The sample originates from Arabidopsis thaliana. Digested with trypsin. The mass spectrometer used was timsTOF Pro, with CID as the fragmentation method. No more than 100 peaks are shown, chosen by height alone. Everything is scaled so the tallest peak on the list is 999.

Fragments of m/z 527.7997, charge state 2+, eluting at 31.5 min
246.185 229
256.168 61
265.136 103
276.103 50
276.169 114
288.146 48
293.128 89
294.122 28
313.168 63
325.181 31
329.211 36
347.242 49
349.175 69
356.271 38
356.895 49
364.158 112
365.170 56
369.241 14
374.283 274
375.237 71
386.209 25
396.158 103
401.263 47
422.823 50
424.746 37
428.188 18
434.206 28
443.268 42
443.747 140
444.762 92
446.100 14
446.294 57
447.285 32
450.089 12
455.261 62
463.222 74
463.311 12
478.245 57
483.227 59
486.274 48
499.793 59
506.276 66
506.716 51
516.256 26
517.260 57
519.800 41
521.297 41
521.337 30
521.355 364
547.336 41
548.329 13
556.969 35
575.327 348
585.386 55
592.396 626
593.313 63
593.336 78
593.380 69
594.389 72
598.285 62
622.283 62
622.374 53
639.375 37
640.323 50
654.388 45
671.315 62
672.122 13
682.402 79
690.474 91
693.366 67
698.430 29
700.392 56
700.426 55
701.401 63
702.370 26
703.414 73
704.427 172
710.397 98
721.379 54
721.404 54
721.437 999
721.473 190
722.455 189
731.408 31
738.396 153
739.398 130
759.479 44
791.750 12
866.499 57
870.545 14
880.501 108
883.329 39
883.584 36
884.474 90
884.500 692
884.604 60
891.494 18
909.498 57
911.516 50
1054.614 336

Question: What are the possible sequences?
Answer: GIYEAFKVK, 0.99

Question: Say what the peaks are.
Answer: 246.185 y2, 356.271 y3-18, 364.158 YEA internal, 374.283 y3, 463.222 b4, 516.256 b5-18, 521.355 y4, 592.396 y5, 703.414 y6-18, 721.437 y6, 866.499 y7-18, 884.500 y7, 1054.614 precursor

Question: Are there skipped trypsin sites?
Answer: 1 (after K7).

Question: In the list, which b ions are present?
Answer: b4.

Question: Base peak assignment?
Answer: The identity of the m/z 721.437 peak is y6: the last 6 residues (EAFKVK), charge 1+.